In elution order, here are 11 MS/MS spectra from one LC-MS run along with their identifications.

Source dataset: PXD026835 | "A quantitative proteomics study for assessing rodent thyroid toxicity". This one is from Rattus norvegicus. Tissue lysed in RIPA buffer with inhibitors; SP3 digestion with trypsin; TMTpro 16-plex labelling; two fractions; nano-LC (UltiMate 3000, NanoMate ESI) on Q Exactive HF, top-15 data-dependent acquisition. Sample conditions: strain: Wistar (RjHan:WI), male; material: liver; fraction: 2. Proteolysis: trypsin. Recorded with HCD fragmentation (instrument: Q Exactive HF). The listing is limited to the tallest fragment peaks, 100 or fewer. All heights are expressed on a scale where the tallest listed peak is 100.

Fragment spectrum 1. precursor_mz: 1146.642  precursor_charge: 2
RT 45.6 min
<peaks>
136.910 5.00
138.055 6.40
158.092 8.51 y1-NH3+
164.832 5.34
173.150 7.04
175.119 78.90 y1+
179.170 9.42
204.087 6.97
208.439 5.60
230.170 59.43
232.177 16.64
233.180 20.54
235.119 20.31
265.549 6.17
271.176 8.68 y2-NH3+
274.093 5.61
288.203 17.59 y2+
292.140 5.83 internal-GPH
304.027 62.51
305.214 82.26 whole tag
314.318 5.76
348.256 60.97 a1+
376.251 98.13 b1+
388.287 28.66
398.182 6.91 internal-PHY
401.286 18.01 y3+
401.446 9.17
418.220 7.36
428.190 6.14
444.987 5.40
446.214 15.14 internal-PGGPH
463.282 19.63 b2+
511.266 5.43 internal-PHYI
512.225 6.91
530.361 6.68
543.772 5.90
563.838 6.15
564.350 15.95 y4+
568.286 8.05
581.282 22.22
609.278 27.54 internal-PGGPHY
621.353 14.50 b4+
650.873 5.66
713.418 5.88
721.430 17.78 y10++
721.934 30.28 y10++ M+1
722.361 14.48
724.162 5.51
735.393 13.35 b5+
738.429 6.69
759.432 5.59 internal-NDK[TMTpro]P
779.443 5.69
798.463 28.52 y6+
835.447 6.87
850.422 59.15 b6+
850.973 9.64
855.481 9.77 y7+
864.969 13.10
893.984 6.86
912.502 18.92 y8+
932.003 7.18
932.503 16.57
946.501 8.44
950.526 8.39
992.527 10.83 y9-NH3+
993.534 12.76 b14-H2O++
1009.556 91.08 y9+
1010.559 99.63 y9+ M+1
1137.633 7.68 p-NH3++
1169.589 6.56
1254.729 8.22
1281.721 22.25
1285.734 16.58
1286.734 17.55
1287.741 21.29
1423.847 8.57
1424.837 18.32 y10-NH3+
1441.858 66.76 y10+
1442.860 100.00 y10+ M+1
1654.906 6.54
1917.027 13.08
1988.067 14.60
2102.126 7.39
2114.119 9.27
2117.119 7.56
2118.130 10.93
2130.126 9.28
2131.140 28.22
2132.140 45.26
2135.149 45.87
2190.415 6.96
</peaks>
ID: [TMTpro]-ASGTNDK[TMTpro]PGGPHYILR with an M+1 precursor
Reliability: confident, 99%

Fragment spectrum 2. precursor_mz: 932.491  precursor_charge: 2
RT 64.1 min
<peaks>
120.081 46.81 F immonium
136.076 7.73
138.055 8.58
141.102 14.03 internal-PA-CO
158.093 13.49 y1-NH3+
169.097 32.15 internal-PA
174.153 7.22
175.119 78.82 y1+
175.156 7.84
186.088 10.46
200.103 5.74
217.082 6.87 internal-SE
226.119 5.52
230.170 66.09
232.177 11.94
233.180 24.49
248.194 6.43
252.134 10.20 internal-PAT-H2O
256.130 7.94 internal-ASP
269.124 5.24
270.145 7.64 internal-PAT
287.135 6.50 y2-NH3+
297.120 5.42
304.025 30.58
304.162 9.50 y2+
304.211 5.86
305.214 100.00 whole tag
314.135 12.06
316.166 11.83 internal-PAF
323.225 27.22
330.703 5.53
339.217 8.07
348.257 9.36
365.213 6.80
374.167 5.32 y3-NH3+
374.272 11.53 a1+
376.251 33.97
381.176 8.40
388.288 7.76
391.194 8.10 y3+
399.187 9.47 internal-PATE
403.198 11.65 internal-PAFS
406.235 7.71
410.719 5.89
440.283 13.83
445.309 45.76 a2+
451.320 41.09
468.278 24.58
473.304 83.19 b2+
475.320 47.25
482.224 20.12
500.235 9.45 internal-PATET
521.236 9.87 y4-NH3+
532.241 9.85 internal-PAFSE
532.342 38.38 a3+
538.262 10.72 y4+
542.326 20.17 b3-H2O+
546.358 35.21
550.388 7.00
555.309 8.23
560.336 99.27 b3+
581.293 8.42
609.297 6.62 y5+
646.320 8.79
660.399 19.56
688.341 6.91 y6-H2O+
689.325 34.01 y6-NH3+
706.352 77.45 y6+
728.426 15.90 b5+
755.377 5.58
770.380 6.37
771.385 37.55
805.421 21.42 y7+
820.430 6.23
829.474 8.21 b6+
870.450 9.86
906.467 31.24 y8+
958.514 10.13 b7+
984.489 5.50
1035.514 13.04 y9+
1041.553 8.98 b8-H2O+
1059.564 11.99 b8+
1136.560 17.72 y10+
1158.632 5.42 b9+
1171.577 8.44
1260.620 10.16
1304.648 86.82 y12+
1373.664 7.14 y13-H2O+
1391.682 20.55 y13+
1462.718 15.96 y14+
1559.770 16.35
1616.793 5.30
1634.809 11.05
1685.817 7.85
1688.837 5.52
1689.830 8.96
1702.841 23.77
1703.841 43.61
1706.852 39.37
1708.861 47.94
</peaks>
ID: [TMTpro]-PASPATETVPAFSER
Reliability: confident, 99%

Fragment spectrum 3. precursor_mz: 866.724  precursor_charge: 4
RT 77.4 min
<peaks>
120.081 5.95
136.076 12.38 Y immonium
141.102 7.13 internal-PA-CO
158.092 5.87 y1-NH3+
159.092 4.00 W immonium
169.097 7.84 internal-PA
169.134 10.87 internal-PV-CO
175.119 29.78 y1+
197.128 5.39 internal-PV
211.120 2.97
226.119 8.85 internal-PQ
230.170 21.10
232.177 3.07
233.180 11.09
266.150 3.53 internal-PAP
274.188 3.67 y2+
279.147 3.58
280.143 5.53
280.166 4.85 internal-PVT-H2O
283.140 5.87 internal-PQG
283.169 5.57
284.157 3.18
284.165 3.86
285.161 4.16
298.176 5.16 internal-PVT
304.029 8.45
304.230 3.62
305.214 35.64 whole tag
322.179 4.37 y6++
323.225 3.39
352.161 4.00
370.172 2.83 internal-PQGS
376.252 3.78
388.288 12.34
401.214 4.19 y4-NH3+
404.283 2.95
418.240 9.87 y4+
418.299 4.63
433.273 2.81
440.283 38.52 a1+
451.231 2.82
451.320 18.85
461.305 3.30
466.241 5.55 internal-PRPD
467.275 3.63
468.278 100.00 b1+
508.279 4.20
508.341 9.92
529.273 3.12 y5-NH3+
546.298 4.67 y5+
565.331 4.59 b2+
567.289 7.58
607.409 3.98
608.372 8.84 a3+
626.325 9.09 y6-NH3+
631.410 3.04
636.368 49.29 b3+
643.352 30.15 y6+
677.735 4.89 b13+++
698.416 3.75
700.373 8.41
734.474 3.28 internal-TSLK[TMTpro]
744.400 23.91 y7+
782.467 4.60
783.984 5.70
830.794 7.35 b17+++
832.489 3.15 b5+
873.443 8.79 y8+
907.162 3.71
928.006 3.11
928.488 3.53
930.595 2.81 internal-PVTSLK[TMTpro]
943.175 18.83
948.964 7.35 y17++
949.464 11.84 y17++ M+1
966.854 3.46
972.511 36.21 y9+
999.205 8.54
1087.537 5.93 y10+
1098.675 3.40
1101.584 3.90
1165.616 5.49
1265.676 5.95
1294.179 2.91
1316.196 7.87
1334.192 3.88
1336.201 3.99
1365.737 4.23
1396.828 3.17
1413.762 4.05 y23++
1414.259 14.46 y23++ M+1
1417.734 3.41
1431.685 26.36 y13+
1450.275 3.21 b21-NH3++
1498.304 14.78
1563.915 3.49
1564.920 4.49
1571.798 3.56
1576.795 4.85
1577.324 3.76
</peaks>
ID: [TMTpro]-YPAPVTSLK[TMTpro]PRPDGTWDVETPQGSVR with an M+2 precursor
Reliability: confident, 99%

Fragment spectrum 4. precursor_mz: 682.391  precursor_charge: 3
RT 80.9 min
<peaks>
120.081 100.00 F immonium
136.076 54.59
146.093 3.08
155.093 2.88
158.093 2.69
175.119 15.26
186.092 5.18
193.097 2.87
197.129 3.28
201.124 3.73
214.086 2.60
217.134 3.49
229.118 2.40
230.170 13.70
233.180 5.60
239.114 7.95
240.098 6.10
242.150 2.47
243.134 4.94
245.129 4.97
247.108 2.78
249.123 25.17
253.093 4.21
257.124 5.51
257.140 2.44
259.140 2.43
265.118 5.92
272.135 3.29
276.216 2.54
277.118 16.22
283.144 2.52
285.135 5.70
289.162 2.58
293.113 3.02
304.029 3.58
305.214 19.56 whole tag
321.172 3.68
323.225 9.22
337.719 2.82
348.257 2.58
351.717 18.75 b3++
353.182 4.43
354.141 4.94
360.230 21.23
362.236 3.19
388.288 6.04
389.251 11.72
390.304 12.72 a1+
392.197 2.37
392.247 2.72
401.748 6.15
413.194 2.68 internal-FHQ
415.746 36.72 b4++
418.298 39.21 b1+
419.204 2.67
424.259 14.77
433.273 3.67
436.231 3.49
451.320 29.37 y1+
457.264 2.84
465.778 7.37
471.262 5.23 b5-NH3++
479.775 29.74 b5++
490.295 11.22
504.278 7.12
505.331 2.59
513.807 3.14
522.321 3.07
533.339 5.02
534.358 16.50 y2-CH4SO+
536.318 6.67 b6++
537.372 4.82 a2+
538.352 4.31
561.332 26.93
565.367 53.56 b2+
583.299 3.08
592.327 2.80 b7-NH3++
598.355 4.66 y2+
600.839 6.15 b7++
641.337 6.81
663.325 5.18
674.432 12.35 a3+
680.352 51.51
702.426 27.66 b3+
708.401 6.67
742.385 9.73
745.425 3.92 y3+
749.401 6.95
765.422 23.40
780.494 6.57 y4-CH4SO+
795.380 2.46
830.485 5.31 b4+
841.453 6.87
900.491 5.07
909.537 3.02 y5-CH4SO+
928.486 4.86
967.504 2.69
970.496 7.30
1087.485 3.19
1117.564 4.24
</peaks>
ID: [TMTpro]-IFHQQLEVFM[Oxidation]K[TMTpro] with an M+1 precursor
Reliability: confident, 99%

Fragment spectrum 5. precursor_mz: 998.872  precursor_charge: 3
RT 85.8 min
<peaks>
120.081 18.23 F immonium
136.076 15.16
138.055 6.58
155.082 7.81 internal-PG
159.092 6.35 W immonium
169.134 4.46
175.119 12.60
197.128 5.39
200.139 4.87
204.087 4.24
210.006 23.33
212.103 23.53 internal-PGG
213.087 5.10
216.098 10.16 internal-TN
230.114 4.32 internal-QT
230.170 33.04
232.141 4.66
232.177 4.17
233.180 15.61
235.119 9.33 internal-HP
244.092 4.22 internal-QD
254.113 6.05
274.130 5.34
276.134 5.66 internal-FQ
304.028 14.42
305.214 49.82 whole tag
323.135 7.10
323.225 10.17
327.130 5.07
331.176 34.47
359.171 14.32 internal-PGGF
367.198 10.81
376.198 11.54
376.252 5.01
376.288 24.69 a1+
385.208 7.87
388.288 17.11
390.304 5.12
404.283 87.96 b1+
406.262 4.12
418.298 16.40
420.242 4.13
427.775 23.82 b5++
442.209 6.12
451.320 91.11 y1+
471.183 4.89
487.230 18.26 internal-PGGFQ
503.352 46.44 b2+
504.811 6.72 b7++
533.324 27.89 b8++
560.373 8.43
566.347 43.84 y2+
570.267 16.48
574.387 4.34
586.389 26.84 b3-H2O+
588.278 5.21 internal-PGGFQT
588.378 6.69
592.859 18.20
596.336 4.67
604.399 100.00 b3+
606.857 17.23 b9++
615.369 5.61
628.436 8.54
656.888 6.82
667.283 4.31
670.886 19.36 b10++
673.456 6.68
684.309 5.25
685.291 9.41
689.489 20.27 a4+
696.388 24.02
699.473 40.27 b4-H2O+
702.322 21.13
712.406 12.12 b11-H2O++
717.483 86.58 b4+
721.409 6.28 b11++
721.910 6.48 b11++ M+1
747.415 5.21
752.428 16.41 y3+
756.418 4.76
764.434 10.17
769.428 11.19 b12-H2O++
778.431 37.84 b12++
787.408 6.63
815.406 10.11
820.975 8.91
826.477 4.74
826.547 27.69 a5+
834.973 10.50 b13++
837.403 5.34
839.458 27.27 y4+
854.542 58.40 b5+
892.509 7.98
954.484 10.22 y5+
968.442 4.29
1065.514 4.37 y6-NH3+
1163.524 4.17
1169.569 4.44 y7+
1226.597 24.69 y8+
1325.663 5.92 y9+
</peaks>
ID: [TMTpro]-VVTIHPGGFQTNIVGSQDSWDK[TMTpro] with an M+1 precursor
Reliability: confident, 99%

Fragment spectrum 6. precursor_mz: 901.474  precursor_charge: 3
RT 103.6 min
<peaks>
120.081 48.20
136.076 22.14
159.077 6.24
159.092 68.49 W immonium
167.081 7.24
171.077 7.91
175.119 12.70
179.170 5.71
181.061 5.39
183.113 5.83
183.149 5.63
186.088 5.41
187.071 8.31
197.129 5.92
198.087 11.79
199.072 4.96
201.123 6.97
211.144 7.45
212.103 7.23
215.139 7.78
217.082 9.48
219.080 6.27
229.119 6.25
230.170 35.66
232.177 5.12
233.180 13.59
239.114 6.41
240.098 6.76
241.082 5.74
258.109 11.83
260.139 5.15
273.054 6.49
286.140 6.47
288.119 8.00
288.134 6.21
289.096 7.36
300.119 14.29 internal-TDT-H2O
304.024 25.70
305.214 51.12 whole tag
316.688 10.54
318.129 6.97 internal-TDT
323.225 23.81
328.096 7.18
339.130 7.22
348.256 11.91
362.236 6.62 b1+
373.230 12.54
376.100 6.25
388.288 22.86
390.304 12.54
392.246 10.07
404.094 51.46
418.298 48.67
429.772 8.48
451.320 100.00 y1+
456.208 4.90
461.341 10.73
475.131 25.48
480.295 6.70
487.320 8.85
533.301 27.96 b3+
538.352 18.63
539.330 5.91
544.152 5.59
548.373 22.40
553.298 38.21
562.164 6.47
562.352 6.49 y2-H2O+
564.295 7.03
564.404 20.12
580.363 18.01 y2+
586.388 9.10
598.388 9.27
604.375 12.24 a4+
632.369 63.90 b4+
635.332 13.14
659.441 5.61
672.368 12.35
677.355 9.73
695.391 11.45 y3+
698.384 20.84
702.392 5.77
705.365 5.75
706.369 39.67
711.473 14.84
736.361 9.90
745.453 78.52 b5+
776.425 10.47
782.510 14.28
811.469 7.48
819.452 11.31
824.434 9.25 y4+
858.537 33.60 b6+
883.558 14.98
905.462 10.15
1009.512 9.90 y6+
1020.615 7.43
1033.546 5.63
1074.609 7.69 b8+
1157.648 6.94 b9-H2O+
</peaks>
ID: [TMTpro]-GGNVLITDTWISMGQEDEK[TMTpro] with an M+1 precursor
Reliability: confident, 99%

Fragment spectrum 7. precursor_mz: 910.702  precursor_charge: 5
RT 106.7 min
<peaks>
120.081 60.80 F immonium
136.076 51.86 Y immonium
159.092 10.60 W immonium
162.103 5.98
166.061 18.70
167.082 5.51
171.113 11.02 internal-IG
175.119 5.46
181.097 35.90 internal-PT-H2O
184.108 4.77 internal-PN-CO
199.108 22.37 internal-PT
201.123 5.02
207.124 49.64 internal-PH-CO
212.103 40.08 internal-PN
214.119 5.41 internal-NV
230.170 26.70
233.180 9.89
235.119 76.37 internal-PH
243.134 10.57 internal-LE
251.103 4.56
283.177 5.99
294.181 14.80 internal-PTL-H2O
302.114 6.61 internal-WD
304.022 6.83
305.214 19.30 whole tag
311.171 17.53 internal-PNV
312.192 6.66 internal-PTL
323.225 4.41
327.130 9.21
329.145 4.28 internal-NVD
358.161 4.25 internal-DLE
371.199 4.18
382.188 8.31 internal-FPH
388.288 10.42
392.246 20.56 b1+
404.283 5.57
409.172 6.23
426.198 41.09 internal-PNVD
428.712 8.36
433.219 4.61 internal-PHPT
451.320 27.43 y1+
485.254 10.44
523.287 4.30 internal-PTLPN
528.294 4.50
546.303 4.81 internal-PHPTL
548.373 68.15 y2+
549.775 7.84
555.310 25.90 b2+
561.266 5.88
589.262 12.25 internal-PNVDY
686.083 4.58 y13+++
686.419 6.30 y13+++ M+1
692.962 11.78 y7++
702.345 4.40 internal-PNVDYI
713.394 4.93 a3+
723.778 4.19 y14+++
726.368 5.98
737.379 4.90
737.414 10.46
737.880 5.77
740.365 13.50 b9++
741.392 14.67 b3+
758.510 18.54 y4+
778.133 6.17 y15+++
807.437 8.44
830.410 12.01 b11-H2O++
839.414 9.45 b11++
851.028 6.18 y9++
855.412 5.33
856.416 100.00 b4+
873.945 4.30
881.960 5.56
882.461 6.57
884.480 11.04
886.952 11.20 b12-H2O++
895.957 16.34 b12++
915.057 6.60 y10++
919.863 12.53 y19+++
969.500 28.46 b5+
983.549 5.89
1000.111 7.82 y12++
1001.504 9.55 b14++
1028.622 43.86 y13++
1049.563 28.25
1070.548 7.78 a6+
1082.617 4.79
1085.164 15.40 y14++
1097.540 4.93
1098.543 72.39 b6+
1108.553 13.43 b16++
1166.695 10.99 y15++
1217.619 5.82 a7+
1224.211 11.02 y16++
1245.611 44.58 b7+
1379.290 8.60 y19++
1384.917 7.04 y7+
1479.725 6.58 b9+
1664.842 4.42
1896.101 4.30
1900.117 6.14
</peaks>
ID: [TMTpro]-SYWDLEFPHPTLPNVDYIGGLQC[Carbamidomethyl]RPPK[TMTpro]PLPK[TMTpro] with an M+2 precursor
Reliability: confident, 99%

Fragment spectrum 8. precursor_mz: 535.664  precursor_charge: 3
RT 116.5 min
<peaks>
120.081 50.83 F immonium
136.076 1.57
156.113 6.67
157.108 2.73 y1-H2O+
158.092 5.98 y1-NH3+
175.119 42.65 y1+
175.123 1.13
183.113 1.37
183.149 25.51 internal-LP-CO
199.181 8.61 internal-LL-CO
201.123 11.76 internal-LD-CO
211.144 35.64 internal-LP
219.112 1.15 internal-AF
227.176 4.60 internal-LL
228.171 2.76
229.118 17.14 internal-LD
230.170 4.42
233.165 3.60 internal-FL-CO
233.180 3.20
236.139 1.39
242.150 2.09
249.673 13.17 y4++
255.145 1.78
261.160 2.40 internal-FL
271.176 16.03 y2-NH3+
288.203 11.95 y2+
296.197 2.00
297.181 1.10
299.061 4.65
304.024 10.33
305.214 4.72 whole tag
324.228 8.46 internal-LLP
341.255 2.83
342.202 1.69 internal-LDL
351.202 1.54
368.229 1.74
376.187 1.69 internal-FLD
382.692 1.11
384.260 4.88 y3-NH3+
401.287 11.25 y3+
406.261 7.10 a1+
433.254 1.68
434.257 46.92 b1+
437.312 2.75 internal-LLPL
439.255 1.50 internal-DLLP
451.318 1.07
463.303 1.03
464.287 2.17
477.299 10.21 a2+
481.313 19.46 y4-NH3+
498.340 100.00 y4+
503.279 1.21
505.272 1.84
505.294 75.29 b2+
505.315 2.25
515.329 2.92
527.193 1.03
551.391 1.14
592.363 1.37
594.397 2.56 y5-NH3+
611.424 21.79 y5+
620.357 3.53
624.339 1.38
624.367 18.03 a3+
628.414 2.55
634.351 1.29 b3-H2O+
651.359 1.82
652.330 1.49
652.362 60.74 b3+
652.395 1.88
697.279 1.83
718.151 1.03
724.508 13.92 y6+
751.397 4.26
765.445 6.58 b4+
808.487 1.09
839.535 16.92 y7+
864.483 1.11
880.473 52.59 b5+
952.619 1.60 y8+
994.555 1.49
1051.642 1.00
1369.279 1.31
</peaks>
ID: [TMTpro]-EAFLDLLPLIR with an M+1 precursor
Reliability: confident, 99%

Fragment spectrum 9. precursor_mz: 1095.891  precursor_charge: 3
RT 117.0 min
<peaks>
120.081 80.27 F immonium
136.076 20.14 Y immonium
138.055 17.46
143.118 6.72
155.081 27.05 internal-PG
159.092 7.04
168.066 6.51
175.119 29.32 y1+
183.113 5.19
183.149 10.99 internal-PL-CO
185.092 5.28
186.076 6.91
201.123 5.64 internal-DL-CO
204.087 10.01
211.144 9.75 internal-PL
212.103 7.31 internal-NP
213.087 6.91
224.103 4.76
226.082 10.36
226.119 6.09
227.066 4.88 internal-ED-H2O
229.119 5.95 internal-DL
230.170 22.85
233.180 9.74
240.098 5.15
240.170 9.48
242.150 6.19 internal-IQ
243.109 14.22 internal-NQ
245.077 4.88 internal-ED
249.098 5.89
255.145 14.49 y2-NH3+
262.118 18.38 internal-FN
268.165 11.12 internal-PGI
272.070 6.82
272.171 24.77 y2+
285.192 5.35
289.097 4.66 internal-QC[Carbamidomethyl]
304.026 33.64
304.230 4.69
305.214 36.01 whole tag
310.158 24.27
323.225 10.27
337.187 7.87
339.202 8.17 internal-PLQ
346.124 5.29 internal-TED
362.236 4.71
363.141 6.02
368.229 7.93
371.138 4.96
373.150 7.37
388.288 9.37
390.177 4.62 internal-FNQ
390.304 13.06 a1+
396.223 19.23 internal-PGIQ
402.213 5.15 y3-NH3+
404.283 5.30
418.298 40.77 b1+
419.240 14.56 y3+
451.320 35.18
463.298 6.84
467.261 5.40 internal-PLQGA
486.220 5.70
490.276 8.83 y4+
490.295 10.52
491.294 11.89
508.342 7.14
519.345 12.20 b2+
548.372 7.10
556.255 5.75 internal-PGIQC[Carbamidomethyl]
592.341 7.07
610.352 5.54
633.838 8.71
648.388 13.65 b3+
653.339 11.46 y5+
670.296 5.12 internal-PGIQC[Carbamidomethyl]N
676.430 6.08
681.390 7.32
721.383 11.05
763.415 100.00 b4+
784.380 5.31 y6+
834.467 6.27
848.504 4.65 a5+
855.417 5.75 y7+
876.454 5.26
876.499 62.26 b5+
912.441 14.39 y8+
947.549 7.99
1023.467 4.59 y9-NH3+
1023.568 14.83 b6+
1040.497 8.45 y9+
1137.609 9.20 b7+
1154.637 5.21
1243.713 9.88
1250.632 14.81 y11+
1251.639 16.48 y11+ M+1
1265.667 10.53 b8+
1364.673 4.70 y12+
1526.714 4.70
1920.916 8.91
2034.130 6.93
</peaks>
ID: [TMTpro]-LTEDLFNQVPGIQC[Carbamidomethyl]NPLQGAMYAFPR with an M+2 precursor
Reliability: probable, 90%

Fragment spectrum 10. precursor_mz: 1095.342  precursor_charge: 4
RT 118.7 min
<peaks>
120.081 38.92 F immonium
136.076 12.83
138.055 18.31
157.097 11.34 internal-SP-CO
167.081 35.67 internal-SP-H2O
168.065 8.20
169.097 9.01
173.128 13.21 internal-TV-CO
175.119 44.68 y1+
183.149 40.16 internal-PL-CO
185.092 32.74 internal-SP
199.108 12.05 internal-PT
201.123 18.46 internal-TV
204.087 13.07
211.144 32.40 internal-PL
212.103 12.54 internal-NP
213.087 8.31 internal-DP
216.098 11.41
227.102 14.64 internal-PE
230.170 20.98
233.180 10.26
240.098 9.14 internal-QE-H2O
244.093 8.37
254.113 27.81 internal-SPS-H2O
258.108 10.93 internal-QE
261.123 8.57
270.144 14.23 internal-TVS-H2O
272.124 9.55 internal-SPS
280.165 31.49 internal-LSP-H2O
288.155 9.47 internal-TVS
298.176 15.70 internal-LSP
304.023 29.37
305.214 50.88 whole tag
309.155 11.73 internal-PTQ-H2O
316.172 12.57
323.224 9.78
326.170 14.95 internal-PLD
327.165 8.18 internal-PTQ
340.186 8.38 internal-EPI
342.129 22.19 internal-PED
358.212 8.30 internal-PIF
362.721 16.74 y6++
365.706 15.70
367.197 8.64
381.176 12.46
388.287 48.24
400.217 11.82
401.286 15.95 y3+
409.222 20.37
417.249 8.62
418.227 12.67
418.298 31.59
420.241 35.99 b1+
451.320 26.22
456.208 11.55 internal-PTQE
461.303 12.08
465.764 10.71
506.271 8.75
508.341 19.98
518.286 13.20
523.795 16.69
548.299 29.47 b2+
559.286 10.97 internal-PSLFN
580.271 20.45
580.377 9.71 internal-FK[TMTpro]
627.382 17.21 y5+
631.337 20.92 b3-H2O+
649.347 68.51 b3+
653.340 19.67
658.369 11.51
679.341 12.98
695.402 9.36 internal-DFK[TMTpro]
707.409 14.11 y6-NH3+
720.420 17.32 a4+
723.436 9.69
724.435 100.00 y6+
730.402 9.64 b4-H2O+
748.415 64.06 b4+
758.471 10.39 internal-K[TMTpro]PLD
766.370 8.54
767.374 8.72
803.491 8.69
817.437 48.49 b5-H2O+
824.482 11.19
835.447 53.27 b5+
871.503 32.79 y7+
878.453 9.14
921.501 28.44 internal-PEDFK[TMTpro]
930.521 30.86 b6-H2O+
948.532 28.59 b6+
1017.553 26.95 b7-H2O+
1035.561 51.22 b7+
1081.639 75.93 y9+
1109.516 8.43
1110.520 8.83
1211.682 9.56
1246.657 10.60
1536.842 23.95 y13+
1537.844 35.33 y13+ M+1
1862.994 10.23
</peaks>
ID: [TMTpro]-DQTVSLSPSLFNPEDFK[TMTpro]PLDPTQEPIFPPELLR with an M+3 precursor
Reliability: probable, 85%

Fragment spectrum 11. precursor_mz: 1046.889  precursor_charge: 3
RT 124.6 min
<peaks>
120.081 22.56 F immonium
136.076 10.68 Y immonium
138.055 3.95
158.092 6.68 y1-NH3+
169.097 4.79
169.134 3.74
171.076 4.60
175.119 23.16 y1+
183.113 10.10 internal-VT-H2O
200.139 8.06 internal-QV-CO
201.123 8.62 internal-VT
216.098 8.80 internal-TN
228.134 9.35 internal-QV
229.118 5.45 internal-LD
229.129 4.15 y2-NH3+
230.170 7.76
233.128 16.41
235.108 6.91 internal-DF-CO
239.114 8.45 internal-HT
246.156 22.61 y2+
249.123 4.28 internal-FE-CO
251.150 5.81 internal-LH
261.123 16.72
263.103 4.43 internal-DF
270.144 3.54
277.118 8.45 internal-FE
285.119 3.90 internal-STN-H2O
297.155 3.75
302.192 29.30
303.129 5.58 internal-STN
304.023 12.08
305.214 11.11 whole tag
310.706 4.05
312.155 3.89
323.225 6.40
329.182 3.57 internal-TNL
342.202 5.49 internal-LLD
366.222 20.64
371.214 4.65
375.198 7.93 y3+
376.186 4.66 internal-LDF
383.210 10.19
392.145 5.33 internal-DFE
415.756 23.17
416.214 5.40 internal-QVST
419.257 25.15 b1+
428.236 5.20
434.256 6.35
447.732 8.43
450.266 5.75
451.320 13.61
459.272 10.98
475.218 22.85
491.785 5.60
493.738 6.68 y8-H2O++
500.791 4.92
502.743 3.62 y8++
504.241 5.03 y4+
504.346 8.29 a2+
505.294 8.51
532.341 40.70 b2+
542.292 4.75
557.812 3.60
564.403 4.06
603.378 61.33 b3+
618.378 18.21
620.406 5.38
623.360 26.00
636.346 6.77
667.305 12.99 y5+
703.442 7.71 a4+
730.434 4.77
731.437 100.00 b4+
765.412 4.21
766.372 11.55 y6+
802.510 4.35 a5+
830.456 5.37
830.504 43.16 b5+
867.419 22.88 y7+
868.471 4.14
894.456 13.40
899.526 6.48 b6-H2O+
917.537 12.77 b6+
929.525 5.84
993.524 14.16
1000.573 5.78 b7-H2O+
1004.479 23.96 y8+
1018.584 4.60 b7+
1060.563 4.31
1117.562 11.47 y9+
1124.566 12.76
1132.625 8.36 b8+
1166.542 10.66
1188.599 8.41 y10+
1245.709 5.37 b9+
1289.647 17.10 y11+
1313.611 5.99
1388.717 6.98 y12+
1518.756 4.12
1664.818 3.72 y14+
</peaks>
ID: [TMTpro]-NLAQVSTNLLDFEVTALHTVYEEAR with an M+1 precursor
Reliability: confident, 99%